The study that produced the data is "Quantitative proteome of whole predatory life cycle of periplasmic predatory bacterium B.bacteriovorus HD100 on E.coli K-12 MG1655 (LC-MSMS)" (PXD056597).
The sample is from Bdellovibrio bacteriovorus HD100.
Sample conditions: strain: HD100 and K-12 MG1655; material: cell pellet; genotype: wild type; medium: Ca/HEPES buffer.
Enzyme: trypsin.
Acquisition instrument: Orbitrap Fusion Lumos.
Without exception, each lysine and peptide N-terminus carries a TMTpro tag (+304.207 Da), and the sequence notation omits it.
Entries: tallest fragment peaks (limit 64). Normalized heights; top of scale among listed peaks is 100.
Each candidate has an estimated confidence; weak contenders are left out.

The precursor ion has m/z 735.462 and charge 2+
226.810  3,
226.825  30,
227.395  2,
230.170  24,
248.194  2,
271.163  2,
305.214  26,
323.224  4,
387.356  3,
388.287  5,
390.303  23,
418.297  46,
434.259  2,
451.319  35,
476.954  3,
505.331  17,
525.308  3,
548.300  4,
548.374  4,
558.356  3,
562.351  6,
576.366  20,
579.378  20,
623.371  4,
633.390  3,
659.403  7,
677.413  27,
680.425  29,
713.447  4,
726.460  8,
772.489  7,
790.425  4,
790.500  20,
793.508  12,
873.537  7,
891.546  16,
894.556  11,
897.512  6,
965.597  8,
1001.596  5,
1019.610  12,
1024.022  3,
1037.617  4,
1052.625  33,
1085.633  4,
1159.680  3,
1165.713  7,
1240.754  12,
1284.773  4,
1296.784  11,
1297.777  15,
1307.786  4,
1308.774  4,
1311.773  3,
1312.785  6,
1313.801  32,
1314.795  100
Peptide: ISATLTQK
Match confidence: secure
Alternatives: nothing close
PTMs: only the fixed ones
Theoretical neutral mass: 1468.9110 Da
Share of listed intensity explained: 56%
Backbone bonds with an ion: 7 of 7
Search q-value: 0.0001
Precursor neutral mass: 1468.909 Da
Order not shown by the fragments: none
Fragment annotation:
226.810  3 "?",
226.825  30 "?",
227.395  2 "?",
230.170  24 "?",
248.194  2 "?",
271.163  2 "?",
305.214  26 "whole tag",
323.224  4 "?",
387.356  3 "?",
388.287  5 "?",
390.303  23 "a1",
418.297  46 "b1",
434.259  2 "?",
451.319  35 "y1",
476.954  3 "?",
505.331  17 "b2",
525.308  3 "?",
548.300  4 "?",
548.374  4 "a3",
558.356  3 "b3-H2O",
562.351  6 "y2-NH3",
576.366  20 "b3",
579.378  20 "y2",
623.371  4 "?",
633.390  3 "?",
659.403  7 "b4-H2O",
677.413  27 "b4",
680.425  29 "y3",
713.447  4 "?",
726.460  8 "precursor-H2O++",
772.489  7 "b5-H2O",
790.425  4 "?",
790.500  20 "b5",
793.508  12 "y4",
873.537  7 "b6-H2O",
891.546  16 "b6",
894.556  11 "y5",
897.512  6 "?",
965.597  8 "y6",
1001.596  5 "b7-H2O",
1019.610  12 "b7",
1024.022  3 "?",
1037.617  4 "?",
1052.625  33 "y7",
1085.633  4 "?",
1159.680  3 "?",
1165.713  7 "?",
1240.754  12 "?",
1284.773  4 "?",
1296.784  11 "?",
1297.777  15 "?",
1307.786  4 "?",
1308.774  4 "?",
1311.773  3 "?",
1312.785  6 "?",
1313.801  32 "?",
1314.795  100 "?"